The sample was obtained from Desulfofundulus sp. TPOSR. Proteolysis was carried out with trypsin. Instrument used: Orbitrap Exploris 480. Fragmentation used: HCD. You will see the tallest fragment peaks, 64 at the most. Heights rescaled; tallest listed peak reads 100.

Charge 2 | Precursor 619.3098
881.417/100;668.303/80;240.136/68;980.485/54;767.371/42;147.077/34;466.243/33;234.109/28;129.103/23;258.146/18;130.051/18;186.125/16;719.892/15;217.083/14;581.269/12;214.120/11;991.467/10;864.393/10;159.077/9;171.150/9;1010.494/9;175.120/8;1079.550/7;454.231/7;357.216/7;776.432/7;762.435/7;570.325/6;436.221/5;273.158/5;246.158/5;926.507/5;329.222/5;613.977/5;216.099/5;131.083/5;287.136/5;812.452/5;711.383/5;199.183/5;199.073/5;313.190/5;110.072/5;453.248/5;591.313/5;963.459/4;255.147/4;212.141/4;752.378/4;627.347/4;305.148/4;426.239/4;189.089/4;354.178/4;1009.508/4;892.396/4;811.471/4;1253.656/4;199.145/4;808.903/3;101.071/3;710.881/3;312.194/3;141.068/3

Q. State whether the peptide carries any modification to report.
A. Modifications to report: none.

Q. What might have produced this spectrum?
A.
  GTVVNVSDGYAR | 90%

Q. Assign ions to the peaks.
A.
- 175.12: y1
- 246.16: y2
- 466.24: y4
- 581.27: y5
- 668.30: y6
- 767.37: y7
- 881.42: y8
- 980.49: y9
- 1079.55: y10
- 159.08: b2
- 258.15: b3
- 357.22: b4
- 570.33: b6
- 864.39: y8-17
- 963.46: y9-17
- 141.07: b2-18
- 240.14: b3-18
- 453.25: b5-18
- 454.23: b5-17
- 131.08: a2
- 329.22: a4
- 171.15: int VV-28
- 186.13: int VN-28
- 199.15: int VV
- 214.12: int VN
- 313.19: int VVN

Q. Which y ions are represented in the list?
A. y1, y2, y4, y5, y6, y7, y8, y9 and y10.